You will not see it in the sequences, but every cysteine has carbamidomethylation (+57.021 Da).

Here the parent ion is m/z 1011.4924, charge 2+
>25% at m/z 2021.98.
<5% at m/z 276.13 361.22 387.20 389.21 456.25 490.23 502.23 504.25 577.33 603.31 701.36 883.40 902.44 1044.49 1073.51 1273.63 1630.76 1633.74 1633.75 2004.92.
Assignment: FAGIDVFDIEVDAKDPDR
Assignment confidence: 0.99
Molecular formula: C90H136N22O31 | Precursor mass error: -1.9 ppm | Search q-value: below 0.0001 | Source protein: NADP-dependent malic enzyme (CCNA_02704, A0A0H3CCV7) | Position in protein: 101-118 | Species: Caulobacter vibrioides | Precursor neutral mass: 2020.970 Da | Residues the ladder does not order: F1-A2, F7-I9, E10-D12, A13-K14, P16-R18
Peak labels:
2021.98  prec
387.20  y3
701.36  y6
1044.49  y9
603.31  b6
1633.75  y14
276.13  b3
361.22  a4
502.23  y4
504.25  b5
389.21  b4
902.44  y16++

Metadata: Origin (species): Caulobacter vibrioides NA1000. Conditions of this sample: strain: NA1000; material: whole cells. Proteins were cut into peptides with trypsin. Analysis was carried out on timsTOF Pro.